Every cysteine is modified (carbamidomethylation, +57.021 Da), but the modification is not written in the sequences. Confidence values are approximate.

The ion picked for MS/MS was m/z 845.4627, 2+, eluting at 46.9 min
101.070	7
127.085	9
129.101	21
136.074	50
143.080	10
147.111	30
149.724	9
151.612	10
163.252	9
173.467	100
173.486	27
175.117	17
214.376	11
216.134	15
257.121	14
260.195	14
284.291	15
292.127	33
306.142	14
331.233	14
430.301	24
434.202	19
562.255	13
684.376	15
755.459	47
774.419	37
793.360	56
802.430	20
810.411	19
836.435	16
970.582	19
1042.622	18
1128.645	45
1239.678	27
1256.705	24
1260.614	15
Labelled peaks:
- immonium Y, 136.074
- y7, 755.459
- y11, 1128.645
- y14++, 774.419
- int YQ, 292.127
- y1, 147.111
- y12-NH3, 1239.678
- y12, 1256.705
- y4, 430.301
- y1-H2O, 129.101
- b4, 434.202
- y9, 970.582
- precursor-H2O++, 836.435
- y13-NH3++, 684.376
- b12, 1260.614
- int SK, 216.134
- y2, 260.195
- y3, 331.233
- b3, 306.142
- int QQ, 257.121
- b5, 562.255
- b2, 143.080
- immonium Q, 101.070
Interpretation: AAYQQSASKPLDVALK
Chance of being right: 99%
Modifications: none
Elemental formula: C75H124N20O24
Theoretical neutral mass: 1688.9097 Da
Precursor mass error: +0.7 ppm
Observed mass: 1688.911 Da
Order taken from the database: S6-A7, S8-K9, P10-D12

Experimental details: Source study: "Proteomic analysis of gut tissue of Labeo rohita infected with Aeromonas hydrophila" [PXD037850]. Taxonomy: Labeo rohita. Recorded for this sample: material: intestine tissue; treatment: vehicle (PBS injection); time: 48 hours post infection. Proteins were cut into peptides with trypsin. Spectra were recorded on Orbitrap Fusion using HCD fragmentation.